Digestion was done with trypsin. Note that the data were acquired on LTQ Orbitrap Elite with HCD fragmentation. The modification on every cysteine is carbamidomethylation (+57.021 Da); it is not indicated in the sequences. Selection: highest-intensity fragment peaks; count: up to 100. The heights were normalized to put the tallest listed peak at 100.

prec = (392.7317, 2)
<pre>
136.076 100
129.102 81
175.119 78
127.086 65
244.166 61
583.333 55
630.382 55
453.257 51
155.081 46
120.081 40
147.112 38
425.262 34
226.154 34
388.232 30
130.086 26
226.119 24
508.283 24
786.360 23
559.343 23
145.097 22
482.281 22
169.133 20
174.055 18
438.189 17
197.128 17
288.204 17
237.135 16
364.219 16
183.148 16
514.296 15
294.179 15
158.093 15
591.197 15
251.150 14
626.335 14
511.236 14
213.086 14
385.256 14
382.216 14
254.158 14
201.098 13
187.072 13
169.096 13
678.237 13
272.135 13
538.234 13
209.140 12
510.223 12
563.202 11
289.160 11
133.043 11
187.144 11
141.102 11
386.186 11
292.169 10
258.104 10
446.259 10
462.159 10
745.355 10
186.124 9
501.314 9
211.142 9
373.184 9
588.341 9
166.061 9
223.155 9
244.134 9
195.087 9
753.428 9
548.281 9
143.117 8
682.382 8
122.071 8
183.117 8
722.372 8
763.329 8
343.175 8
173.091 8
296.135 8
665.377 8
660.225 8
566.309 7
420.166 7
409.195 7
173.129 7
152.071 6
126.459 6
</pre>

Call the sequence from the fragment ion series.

The precursor is at m/z 392.7317, its charge is 2+, and its neutral mass is 783.449 Da.

Starting from water plus a proton (19.018), the y series reads from the C-terminus:
y1 147.112: +128.094 = K
y2 244.166: +97.054 = P
y4 446.259: +202.093 = a gap consistent with A + M, or T + T
y5 559.343: +113.084 = L/I
y6 630.382: +71.039 = A
Interval from the last y ion to the full peptide (MH+): 154.07 = a gap consistent with G + P

Take a proton (1.007) as the start and read the b series from the N-terminus:
b2 155.081: +154.074 = a gap consistent with G + P
b3 226.119: +71.038 = A

These steps get as far as [154.074]AL[202.093]PK, leaving the gaps open. Read L as L or I.

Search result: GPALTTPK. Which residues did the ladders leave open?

- GP: calculated 154.074, observed 154.074
- TT: calculated 202.095, observed 202.093
Calculated mass 783.449 Da; observed 783.449 Da.

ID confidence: 0.99
Peak assignments: 147.112: y1 +K; 244.166: y2 +P; 446.259: y4 +TT; 559.343: y5 +L; 630.382: y6 +A; 364.219: y7^2 +P; 155.081: b2 +GP; 226.119: b3 +A; 129.102: y1-H2O; 130.086: y1-NH3; 226.154: y2-H2O; 127.086: a2